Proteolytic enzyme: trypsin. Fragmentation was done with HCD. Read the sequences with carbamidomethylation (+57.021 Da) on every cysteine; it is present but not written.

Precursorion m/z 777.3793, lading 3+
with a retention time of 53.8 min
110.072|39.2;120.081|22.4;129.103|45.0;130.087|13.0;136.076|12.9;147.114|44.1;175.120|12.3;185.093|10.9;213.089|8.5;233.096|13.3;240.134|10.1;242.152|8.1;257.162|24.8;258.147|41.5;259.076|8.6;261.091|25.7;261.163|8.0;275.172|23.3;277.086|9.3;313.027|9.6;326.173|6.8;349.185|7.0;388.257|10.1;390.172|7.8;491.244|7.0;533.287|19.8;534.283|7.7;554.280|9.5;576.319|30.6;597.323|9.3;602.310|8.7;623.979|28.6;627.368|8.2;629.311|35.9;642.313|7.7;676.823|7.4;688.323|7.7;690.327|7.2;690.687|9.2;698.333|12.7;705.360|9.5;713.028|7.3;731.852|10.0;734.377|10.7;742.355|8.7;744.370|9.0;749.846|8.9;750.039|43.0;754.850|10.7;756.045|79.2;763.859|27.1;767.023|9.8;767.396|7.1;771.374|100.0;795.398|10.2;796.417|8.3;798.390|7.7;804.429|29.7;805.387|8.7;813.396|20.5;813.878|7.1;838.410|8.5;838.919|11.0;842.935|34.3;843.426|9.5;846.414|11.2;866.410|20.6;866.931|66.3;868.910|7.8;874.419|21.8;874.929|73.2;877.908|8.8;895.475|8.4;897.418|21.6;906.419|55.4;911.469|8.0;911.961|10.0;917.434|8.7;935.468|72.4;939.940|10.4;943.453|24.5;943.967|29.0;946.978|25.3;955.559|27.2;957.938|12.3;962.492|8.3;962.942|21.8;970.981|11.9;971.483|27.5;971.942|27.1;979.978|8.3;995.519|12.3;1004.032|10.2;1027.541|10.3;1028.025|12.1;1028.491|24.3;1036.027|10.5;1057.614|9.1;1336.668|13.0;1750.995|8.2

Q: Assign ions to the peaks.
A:
| m/z | ion |
|---|---|
| 771.374 | precursor-H2O+++ |
| 756.045 | precursor-CH4SO+++ |
| 935.468 | y8 |
| 866.931 | y16++ |
| 906.419 | b17++ |
| 129.103 | y1-H2O |
| 147.114 | y1 |
| 258.147 | y2-NH3 |
| 110.072 | immonium H |
| 576.319 | y5 |
| 804.429 | y7 |
| 971.483 | y18++ 13C |
| 971.942 | b18++ |
| 763.859 | b14++ |
| 257.162 | y2-H2O |
| 1028.491 | b19++ |
| 275.172 | y2 |
| 962.942 | b18-H2O++ |
| 897.418 | b17-H2O++ |
| 813.396 | b15++ |
| 130.087 | y1-NH3 |
| 698.333 | b13++ |
| 970.981 | y18++ |
| 838.919 | y15++ 13C |
| 754.850 | b14-H2O++ |
| 1027.541 | y19++ |
| 388.257 | y3 |
| 705.360 | y6 |
| 277.086 | b2 |
| 877.908 | b16++ |
| 259.076 | b2-H2O |
| 213.089 | b2-CH4SO |
| 838.410 | y15++ |
| 242.152 | int LQ |
| 390.172 | b3 |
| 868.910 | b16-H2O++ |
| 326.173 | b3-CH4SO |

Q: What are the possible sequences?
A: EM(ox)LAHGGGREPMLMVEGMLQK
Chance of being right: 90%
Runners-up: EMLAHGGGREPM(ox)LMVEGMLQK [5%]

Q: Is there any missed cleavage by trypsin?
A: The missed-cleavage count is 1, with no cut after R9.

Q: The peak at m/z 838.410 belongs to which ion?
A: What appears at m/z 838.410 is y15++, namely the last 15 residues (GGREPMLMVEGMLQK), charge 2+.